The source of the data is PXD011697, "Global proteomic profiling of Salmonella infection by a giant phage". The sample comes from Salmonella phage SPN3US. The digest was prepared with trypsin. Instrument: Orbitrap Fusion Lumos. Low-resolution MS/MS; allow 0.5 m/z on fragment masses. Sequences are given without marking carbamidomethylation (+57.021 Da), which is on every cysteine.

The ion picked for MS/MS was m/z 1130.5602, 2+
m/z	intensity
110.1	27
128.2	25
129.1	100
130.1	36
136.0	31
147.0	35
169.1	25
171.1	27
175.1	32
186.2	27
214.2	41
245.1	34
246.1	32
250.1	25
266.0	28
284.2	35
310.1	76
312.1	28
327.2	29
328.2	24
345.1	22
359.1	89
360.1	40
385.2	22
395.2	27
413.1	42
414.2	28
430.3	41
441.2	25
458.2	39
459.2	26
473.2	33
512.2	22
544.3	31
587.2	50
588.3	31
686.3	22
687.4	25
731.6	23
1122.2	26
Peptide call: [+42.0106]-LKEVMEYHNFQLVNYYK
Probability correct: 85%
Theoretical neutral mass: 2259.1034 Da
Mass error: +1.1 ppm
Peak assignments:
immonium H 110.1
a1 128.2
y1-H2O 129.1
immonium Y 136.0
y1 147.0
b2-H2O 266.0
b2 284.2
y2 310.1
a3 385.2
b3-H2O 395.2
b3 413.1
y3 473.2
b4 512.2
y4 587.2
y5 686.3